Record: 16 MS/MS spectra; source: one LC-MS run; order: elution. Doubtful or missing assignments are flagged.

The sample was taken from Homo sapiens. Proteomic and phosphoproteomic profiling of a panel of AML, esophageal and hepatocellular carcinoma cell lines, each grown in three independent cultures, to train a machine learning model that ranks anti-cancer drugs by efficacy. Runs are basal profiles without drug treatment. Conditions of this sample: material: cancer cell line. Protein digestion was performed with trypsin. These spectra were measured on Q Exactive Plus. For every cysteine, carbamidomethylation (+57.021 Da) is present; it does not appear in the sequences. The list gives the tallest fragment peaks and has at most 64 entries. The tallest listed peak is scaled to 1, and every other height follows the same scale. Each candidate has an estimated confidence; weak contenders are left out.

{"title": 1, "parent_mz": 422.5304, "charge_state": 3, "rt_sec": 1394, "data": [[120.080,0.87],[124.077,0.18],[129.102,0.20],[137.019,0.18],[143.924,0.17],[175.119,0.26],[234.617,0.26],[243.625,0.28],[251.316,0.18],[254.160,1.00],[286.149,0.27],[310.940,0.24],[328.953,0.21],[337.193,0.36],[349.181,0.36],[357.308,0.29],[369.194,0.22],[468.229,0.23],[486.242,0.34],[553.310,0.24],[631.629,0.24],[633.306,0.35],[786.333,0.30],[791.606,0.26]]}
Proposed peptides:
  RPT[Phospho]PTFHSSR (98%)
Modified residues: phosphorylation on T3
Chemical formula: C51H81N18O18P
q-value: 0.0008
Species: Homo sapiens
Peak assignments: [(120.08, "Imm-F"), (175.12, "y1"), (234.62, "y4-H2O^2"), (243.63, "y4^2"), (254.16, "b2"), (337.19, "b3-H3PO4"), (349.18, "y3"), (468.23, "y4-H2O"), (486.24, "y4"), (633.31, "y5")]

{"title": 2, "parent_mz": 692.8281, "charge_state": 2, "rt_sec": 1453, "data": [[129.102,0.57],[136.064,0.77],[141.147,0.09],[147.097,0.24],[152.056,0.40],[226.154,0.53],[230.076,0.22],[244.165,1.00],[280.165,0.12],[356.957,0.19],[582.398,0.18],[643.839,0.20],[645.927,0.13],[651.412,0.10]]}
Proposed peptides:
  NDYDKS[Phospho]PIKPK (90%)
Modified residues: phosphorylation on S6
Chemical formula: C58H94N15O22P
Species: Homo sapiens
Peak assignments: [(129.10, "y1-H2O"), (226.15, "y2-H2O"), (230.08, "b2"), (244.17, "y2"), (582.40, "y5"), (643.84, "prec-H3PO4^2"), (651.41, "y6-H3PO4")]

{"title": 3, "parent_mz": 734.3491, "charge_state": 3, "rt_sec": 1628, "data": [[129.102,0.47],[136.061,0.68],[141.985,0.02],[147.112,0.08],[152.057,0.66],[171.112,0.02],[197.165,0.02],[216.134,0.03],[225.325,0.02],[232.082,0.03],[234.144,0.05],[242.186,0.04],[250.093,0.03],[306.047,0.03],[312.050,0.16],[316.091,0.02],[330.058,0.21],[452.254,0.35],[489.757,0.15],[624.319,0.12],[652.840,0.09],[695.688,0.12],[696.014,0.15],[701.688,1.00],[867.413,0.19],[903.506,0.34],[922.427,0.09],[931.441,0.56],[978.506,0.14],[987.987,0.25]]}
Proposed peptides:
  KLGAGEGGEASVS[Phospho]PEKTSTTSK (70%)
  KLGAGEGGEAS[Phospho]VSPEKTSTTSK (20%)
Localization is not certain.
Species: Homo sapiens
Peak assignments for the leading candidate: [(129.10, "y1-H2O"), (147.11, "y1"), (171.11, "internal LG"), (216.13, "y2-H2O"), (234.14, "y2"), (242.19, "b2"), (489.76, "y9^2"), (624.32, "y6"), (652.84, "y13-H3PO4^2"), (701.69, "prec-H3PO4^3"), (867.41, "y18-H3PO4^2"), (931.44, "y20-H3PO4^2"), (978.51, "y9"), (987.99, "y21-H3PO4^2")]

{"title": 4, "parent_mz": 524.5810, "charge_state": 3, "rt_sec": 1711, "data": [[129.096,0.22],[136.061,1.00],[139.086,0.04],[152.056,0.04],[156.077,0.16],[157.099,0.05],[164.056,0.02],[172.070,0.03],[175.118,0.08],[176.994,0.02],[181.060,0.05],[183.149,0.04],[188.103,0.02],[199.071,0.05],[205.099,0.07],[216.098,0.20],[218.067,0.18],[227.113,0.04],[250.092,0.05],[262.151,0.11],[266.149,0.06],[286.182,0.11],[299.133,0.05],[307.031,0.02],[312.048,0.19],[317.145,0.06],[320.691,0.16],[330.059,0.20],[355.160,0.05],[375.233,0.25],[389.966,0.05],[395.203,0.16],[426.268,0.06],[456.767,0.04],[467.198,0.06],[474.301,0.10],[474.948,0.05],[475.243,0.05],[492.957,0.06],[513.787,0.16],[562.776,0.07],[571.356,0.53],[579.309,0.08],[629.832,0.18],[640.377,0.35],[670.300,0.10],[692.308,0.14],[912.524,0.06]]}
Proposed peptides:
  TNTMNGSKS[Phospho]PVISR (95%)
Modified residues: phosphorylation on S9
Chemical formula: C60H107N20O25PS
Species: Homo sapiens
Peak assignments: [(172.07, "internal NG"), (175.12, "y1"), (188.10, "a2"), (199.07, "b2-NH3"), (216.10, "b2"), (262.15, "y2"), (286.18, "y5^2"), (299.13, "b3-H2O"), (317.15, "b3"), (320.69, "y6-H3PO4^2"), (375.23, "y3"), (456.77, "y9-H3PO4^2"), (474.30, "y4"), (513.79, "y10-H3PO4^2"), (562.78, "y10^2"), (571.36, "y5"), (579.31, "y11-H3PO4^2"), (629.83, "y12-H3PO4^2"), (640.38, "y6-H3PO4"), (670.30, "y12-NH3^2"), (912.52, "y9-H3PO4")]

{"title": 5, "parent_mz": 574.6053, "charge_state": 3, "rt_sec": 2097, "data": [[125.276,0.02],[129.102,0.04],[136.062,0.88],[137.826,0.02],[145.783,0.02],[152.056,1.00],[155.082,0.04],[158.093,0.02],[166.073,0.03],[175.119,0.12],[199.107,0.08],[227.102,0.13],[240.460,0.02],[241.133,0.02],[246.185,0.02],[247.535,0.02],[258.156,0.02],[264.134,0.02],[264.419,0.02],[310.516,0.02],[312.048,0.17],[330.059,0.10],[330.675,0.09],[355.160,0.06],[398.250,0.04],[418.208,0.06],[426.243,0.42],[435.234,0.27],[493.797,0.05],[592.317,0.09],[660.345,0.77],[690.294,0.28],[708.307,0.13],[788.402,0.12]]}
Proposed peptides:
  RTS[Phospho]VPSPEQPQPYR (95%)
Modified residues: phosphorylation on S3
Chemical formula: C71H113N22O26P
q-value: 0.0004
Species: Homo sapiens
Peak assignments: [(158.09, "y1-NH3"), (175.12, "y1"), (199.11, "internal PE-CO"), (227.10, "internal PE"), (258.16, "b2"), (330.68, "y5^2"), (355.16, "internal PEQ"), (418.21, "y3-NH3"), (426.24, "b4-H3PO4"), (435.23, "y3"), (660.35, "y5"), (690.29, "b6-H2O"), (708.31, "b6"), (788.40, "y6")]

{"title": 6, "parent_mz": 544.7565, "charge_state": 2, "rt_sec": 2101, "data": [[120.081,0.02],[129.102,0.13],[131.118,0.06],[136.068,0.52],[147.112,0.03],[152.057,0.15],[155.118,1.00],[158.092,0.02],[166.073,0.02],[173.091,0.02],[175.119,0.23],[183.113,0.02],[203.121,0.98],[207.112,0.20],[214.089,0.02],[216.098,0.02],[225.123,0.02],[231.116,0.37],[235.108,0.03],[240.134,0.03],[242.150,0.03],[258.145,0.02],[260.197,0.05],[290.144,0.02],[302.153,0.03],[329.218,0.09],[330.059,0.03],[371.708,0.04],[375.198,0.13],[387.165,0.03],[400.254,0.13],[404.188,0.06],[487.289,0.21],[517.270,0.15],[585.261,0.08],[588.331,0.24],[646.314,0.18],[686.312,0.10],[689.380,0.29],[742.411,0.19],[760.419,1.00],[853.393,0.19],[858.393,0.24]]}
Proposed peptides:
  VMATTSAS[Phospho]LK (98%)
Modified residues: phosphorylation on S8
Chemical formula: C42H78N11O18PS
Species: Homo sapiens
Peak assignments: [(129.10, "y1-H2O"), (147.11, "y1"), (173.09, "internal AT"), (203.12, "a2"), (231.12, "b2"), (260.20, "y2"), (302.15, "b3"), (329.22, "y3-H3PO4"), (400.25, "y4-H3PO4"), (487.29, "y5-H3PO4"), (585.26, "y5"), (588.33, "y6-H3PO4"), (686.31, "y6"), (689.38, "y7-H3PO4"), (760.42, "y8-H3PO4"), (858.39, "y8")]

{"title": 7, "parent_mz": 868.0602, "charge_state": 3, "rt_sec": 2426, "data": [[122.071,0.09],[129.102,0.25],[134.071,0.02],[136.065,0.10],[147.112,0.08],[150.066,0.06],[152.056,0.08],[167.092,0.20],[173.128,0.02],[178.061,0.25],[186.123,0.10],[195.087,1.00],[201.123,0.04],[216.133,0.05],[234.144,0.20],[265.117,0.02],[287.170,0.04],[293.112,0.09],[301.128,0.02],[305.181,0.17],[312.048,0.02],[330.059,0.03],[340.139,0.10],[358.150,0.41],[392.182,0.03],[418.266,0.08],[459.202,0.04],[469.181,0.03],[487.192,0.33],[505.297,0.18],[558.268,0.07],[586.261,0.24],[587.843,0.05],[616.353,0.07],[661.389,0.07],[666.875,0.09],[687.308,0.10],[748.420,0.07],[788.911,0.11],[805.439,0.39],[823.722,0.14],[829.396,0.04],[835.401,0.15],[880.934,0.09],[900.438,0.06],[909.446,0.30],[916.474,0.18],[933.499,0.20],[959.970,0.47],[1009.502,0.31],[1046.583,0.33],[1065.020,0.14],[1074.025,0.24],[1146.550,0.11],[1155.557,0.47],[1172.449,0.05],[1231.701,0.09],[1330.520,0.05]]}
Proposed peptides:
  GHYEVTGS[Phospho]DDETGKLQGSGVSLASK (99%)
Modified residues: phosphorylation on S8
Chemical formula: C105H169N30O45P
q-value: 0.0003
Species: Homo sapiens
Peak assignments: [(129.10, "y1-H2O"), (147.11, "y1"), (167.09, "a2"), (186.12, "internal GK"), (195.09, "b2"), (201.12, "y4-NH3^2"), (216.13, "y2-H2O"), (234.14, "y2"), (265.12, "internal YE-CO"), (287.17, "y3-H2O"), (293.11, "internal YE"), (301.13, "internal HY"), (305.18, "y3"), (340.14, "b3-H2O"), (358.15, "b3"), (392.18, "internal YEV"), (418.27, "y4"), (469.18, "b4-H2O"), (487.19, "b4"), (505.30, "y5"), (558.27, "a5"), (586.26, "b5"), (587.84, "y12^2"), (616.35, "y13^2"), (661.39, "y7"), (666.88, "y14^2"), (687.31, "b6"), (748.42, "y8"), (788.91, "y16^2"), (805.44, "y9"), (835.40, "prec-H3PO4^3"), (880.93, "y18-H3PO4^2"), (909.45, "y19-H3PO4^2"), (916.47, "y10-NH3"), (933.50, "y10"), (959.97, "y20-H3PO4^2"), (1009.50, "y21-H3PO4^2"), (1046.58, "y11"), (1074.03, "y22-H3PO4^2"), (1155.56, "y23-H3PO4^2"), (1172.45, "b11-H3PO4"), (1231.70, "y13"), (1330.52, "b13-H3PO4")]

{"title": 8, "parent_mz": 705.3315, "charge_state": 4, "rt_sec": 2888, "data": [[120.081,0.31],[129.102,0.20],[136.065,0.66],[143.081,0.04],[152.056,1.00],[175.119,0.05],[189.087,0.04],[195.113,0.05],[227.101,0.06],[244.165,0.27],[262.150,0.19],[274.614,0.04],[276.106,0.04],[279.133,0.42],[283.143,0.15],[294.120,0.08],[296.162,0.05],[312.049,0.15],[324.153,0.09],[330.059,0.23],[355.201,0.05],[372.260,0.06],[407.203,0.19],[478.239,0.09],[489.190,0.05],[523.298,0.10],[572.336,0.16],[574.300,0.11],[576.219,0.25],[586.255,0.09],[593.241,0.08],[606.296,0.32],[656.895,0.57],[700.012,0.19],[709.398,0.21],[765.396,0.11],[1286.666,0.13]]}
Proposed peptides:
  S[Phospho]HSLAQPPEFDSGVETFSIHAEKPK (70%)
  SHS[Phospho]LAQPPEFDSGVETFSIHAEKPK (15%)
Localization is not certain.
Species: Homo sapiens
Peak assignments for the leading candidate: [(120.08, "Imm-F"), (129.10, "y1-H2O"), (244.17, "y2"), (294.12, "b3-H3PO4"), (324.15, "internal PPE"), (355.20, "y6^2"), (372.26, "y3"), (407.20, "b4-H3PO4"), (478.24, "b5-H3PO4"), (572.34, "y5"), (576.22, "b5"), (606.30, "b6-H3PO4"), (709.40, "y6"), (765.40, "y14^2"), (1286.67, "y11")]

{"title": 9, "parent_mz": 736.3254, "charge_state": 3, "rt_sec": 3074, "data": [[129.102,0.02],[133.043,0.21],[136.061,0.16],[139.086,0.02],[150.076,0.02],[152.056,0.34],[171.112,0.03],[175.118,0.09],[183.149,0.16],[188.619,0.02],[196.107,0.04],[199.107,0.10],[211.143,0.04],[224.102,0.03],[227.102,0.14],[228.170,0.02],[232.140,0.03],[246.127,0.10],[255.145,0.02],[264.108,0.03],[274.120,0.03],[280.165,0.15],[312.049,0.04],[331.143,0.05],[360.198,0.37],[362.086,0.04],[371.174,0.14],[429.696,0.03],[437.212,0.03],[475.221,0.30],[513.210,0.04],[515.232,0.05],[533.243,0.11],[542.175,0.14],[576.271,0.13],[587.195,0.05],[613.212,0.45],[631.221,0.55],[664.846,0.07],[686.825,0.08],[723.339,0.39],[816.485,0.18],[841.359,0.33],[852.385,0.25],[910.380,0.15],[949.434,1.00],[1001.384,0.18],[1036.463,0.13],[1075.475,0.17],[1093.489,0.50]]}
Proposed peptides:
  HGS[Phospho]PTAPICLGSPEFTDQGR (99%)
Modified residues: phosphorylation on S3
Chemical formula: C90H140N27O34PS
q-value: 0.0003
Species: Homo sapiens
Peak assignments: [(133.04, "Imm-C(cam)"), (171.11, "internal LG"), (175.12, "y1"), (183.15, "internal PI-CO"), (199.11, "internal PT"), (211.14, "internal PI"), (227.10, "internal PE"), (232.14, "y2"), (246.13, "internal IC-CO"), (264.11, "b3-H3PO4"), (274.12, "internal IC"), (331.14, "internal CLG"), (360.20, "y3"), (362.09, "b3"), (371.17, "internal PIC"), (475.22, "y4"), (533.24, "b6-H3PO4"), (542.18, "b5-H2O"), (576.27, "y5"), (613.21, "b6-H2O"), (631.22, "b6"), (723.34, "y6"), (841.36, "b8"), (852.39, "y7"), (949.43, "y8"), (1001.38, "b9"), (1036.46, "y9"), (1075.48, "y10-H2O"), (1093.49, "y10")]

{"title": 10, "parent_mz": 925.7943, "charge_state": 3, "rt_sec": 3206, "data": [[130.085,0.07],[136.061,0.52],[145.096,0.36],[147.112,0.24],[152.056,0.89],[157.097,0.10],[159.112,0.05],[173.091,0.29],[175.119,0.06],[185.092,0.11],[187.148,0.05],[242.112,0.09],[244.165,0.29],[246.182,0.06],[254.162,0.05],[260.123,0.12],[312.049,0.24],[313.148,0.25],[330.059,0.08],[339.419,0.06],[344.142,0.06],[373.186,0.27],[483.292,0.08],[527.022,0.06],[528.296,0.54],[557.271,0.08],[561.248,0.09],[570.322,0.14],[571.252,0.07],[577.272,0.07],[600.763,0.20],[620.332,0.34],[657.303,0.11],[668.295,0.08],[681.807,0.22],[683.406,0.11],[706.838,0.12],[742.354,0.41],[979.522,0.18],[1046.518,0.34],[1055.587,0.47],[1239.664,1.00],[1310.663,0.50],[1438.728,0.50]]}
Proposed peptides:
  TASAETPRPSQLAQPSPFQLSAS[Phospho]VPK (70%)
  TASAETPRPSQLAQPSPFQLS[Phospho]ASVPK (15%)
Localization is not certain.
Species: Homo sapiens
Peak assignments for the leading candidate: [(130.09, "y1-NH3"), (145.10, "a2"), (147.11, "y1"), (157.10, "internal PS-CO"), (173.09, "b2"), (185.09, "internal PS"), (242.11, "b3-H2O"), (244.17, "y2"), (254.16, "internal PR"), (260.12, "b3"), (313.15, "b4-H2O"), (373.19, "internal PFQ"), (483.29, "y5-H3PO4"), (528.30, "y10-H3PO4^2"), (557.27, "internal PSPFQ"), (561.25, "b6"), (570.32, "y6-H3PO4"), (668.30, "y6"), (683.41, "y7-H3PO4"), (1055.59, "y10-H3PO4"), (1239.66, "y12-H3PO4"), (1310.66, "b13"), (1438.73, "b14")]

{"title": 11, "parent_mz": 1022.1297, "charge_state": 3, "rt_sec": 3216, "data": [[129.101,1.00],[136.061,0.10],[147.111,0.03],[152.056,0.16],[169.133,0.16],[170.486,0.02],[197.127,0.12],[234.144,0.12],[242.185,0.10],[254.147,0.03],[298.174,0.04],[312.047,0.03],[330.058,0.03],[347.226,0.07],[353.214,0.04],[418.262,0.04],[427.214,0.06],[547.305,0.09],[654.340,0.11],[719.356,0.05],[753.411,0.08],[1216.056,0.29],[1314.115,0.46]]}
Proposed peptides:
  IKPVTENLVLSS[Phospho]HTGFCQSS[Phospho]GDEALSK (10%)
  IKPVTENLVLSSHTGFCQS[Phospho]S[Phospho]GDEALSK (10%)
  IKPVTENLVLSS[Phospho]HTGFCQS[Phospho]SGDEALSK (10%)
  IKPVTENLVLS[Phospho]SHTGFCQSS[Phospho]GDEALSK (10%)
  another sequence or form (60%)
Localization is not certain.
Peak assignments for the leading candidate: [(129.10, "y1-H2O"), (147.11, "y1"), (234.14, "y2"), (242.19, "b2"), (347.23, "y3"), (418.26, "y4"), (547.31, "y5"), (719.36, "y7")]

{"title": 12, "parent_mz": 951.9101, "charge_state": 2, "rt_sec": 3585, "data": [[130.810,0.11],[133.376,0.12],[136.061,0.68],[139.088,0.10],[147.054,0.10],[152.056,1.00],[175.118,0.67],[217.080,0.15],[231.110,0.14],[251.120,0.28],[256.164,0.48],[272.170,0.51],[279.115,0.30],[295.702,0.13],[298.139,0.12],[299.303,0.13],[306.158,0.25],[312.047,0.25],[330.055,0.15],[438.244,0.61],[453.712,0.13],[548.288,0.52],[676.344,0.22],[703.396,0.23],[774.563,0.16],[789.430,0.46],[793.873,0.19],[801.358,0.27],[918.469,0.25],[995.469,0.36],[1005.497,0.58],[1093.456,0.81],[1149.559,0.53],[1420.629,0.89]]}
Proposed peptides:
  AALEDS[Phospho]SGSSELQEIMR (55%)
  AALEDSS[Phospho]GSSELQEIMR (40%)
Localization is not certain.
Species: Homo sapiens
Peak assignments for the leading candidate: [(175.12, "y1"), (217.08, "internal SE"), (256.16, "b3"), (306.16, "y2"), (548.29, "y4"), (676.34, "y5"), (789.43, "y6"), (918.47, "y7"), (1005.50, "y8"), (1149.56, "y10"), (1420.63, "y13-H3PO4")]

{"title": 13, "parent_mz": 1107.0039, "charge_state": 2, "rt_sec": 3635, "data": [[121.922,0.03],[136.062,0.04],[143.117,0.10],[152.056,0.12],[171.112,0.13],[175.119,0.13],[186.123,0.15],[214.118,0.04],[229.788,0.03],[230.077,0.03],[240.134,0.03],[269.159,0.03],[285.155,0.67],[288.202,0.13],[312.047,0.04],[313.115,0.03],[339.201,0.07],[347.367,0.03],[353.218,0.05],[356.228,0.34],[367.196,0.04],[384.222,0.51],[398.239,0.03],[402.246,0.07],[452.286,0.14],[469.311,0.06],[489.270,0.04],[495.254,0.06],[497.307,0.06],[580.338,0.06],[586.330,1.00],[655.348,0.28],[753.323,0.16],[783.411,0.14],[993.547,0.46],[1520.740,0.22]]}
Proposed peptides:
  GLNVIGASDQS[Phospho]PLQS[Phospho]PSNLR (70%)
  GLNVIGAS[Phospho]DQSPLQS[Phospho]PSNLR (30%)
Localization is not certain.
Species: Homo sapiens
Peak assignments for the leading candidate: [(143.12, "a2"), (171.11, "b2"), (175.12, "y1"), (186.12, "internal NV-CO"), (214.12, "internal NV"), (285.16, "b3"), (288.20, "y2"), (339.20, "internal PLQ"), (356.23, "a4"), (367.20, "b4-NH3"), (384.22, "b4"), (402.25, "y3"), (469.31, "a5"), (497.31, "b5"), (586.33, "y5"), (655.35, "y6-H3PO4"), (753.32, "y6"), (783.41, "y7-H3PO4"), (993.55, "y9-H3PO4")]

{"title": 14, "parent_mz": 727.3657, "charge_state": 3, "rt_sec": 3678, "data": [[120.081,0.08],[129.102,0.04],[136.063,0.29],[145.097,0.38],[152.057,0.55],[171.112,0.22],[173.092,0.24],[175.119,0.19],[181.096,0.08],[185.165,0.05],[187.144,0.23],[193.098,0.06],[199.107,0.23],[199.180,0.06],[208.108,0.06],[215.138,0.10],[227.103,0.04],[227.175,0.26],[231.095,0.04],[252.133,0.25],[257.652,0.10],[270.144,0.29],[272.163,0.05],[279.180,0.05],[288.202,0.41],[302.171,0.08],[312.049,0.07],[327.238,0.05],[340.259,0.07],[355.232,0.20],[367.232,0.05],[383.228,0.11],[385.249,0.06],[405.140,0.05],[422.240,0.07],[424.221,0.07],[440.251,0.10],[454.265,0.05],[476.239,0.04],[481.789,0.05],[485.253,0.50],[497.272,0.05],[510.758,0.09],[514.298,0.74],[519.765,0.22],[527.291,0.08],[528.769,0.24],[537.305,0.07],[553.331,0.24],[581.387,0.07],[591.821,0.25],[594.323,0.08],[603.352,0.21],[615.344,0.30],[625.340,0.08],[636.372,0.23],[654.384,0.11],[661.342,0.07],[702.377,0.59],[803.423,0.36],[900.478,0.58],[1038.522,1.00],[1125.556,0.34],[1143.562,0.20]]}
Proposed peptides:
  TAPTALGITLSSS[Phospho]PTSTPELR (90%)
  TAPTALGITLSS[Phospho]SPTSTPELR (5%)
Localization is not certain.
Modified residues: phosphorylation on S13
Chemical formula: C90H155N24O36P
Species: Homo sapiens
Peak assignments for the leading candidate: [(145.10, "a2"), (171.11, "internal LG"), (173.09, "b2"), (175.12, "y1"), (181.10, "internal PT-H2O"), (187.14, "internal IT-CO"), (199.11, "internal PT"), (215.14, "internal IT"), (227.10, "internal PE"), (252.13, "b3-H2O"), (257.65, "y4^2"), (270.14, "b3"), (272.16, "internal GIT"), (288.20, "y2"), (302.17, "internal TLS"), (355.23, "internal ALGI"), (383.23, "internal PTAL"), (424.22, "b5-H2O"), (440.25, "internal PTALG"), (485.25, "y9-H3PO4^2"), (497.27, "y4-NH3"), (514.30, "y4"), (528.77, "y10-H3PO4^2"), (537.31, "b6-H2O"), (553.33, "internal PTALGI"), (594.32, "b7-H2O"), (615.34, "y5"), (702.38, "y6"), (803.42, "y7"), (900.48, "y8"), (1143.56, "y11-H3PO4")]

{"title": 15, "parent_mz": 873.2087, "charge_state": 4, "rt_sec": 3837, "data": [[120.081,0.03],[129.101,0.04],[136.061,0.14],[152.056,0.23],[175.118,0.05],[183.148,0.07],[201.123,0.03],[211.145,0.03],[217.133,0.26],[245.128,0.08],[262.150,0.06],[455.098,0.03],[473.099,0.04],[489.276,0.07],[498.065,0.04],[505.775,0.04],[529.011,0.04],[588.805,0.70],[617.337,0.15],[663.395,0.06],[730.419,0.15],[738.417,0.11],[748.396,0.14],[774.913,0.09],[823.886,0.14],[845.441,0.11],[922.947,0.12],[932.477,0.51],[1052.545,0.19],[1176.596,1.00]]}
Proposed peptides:
  KLPPLPS[Phospho]LTSQPHQVLASEPIPFSDLQQVSR (25%)
  KLPPLPSLTSQPHQVLAS[Phospho]EPIPFSDLQQVSR (25%)
  KLPPLPSLTS[Phospho]QPHQVLASEPIPFSDLQQVSR (25%)
  KLPPLPSLT[Phospho]SQPHQVLASEPIPFSDLQQVSR (15%)
Localization is not certain.
Species: Homo sapiens
Peak assignments for the leading candidate: [(120.08, "Imm-F"), (175.12, "y1"), (183.15, "internal LP-CO"), (211.15, "internal LP"), (217.13, "internal PF-CO"), (245.13, "internal PF"), (262.15, "y2"), (489.28, "y4"), (588.81, "y10^2"), (617.34, "y5"), (730.42, "y6"), (845.44, "y7"), (932.48, "y8"), (1052.55, "b19^2"), (1176.60, "y10")]

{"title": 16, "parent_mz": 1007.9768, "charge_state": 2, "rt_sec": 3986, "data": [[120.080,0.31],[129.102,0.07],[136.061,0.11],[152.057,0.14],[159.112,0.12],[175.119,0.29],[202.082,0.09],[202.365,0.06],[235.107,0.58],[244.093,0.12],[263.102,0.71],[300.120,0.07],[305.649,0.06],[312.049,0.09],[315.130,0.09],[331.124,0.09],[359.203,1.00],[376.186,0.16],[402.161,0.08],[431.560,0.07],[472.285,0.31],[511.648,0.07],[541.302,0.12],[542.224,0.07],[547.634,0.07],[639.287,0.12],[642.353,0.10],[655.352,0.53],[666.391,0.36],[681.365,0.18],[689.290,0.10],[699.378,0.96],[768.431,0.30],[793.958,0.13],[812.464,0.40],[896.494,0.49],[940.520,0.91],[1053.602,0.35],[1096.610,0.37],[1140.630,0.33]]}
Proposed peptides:
  DFLSNEASLGAIGTS[Phospho]LPSR (90%)
  DFLSNEASLGAIGT[Phospho]SLPSR (5%)
Localization is not certain.
Modified residues: phosphorylation on S15
Chemical formula: C83H136N23O33P
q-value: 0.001
Species: Homo sapiens
Peak assignments for the leading candidate: [(120.08, "Imm-F"), (175.12, "y1"), (202.08, "internal SN"), (235.11, "a2"), (244.09, "internal NE"), (263.10, "b2"), (315.13, "internal NEA"), (331.12, "internal SNE"), (359.20, "y3"), (376.19, "b3"), (402.16, "internal SNEA"), (472.29, "y4"), (541.30, "y5-H3PO4"), (639.29, "y5"), (642.35, "y6-H3PO4"), (699.38, "y7-H3PO4"), (812.46, "y8-H3PO4"), (940.52, "y10-H3PO4"), (1053.60, "y11-H3PO4"), (1140.63, "y12-H3PO4")]